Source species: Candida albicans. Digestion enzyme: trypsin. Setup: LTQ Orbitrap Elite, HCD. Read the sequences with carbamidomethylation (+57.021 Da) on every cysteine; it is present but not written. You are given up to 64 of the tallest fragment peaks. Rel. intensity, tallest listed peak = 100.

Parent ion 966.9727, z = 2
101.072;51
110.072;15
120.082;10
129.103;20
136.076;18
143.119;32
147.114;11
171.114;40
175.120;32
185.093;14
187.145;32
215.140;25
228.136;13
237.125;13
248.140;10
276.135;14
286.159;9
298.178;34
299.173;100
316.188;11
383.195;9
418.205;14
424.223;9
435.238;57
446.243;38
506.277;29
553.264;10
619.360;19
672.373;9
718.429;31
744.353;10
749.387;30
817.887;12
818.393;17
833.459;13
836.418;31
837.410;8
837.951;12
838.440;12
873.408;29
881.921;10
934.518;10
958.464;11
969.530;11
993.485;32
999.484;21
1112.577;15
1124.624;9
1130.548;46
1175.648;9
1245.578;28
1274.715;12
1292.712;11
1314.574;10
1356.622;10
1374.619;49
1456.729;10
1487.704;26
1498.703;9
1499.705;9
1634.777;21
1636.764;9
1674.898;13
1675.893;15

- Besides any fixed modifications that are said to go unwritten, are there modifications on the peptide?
  No, none.

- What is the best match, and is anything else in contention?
  AVQFIEDHCDVLAPYR (0.99)

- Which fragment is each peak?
  101.07 -> Imm-Q, 110.07 -> Imm-H, 120.08 -> Imm-F, 136.08 -> Imm-Y, 143.12 -> a2, 171.11 -> b2, 175.12 -> y1, 228.14 -> int. VQ, 248.14 -> int. QF-CO, 276.14 -> int. QF, 299.17 -> b3, 435.24 -> y3, 446.24 -> b4, 506.28 -> y4, 619.36 -> y5, 718.43 -> y6, 744.35 -> y12(2+), 817.89 -> y13(2+), 818.39 -> y13(2+)+i, 833.46 -> y7, 873.41 -> y14-NH3(2+), 881.92 -> y14(2+), 958.46 -> precursor-NH3(2+), 993.49 -> y8, 1130.55 -> y9, 1245.58 -> y10, 1374.62 -> y11, 1487.70 -> y12, 1498.70 -> b13, 1499.71 -> b13+i, 1634.78 -> y13

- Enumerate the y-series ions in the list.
  y1, y3, y4, y5, y6, y7, y8, y9, y10, y11, y12, y13 and y14.

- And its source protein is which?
  ATP-dependent 6-phosphofructokinase subunit beta (PFK2, O94200), residues 861 to 876 (other genes whose proteins hold it: 1).

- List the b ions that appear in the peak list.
  b2, b3, b4 and b13.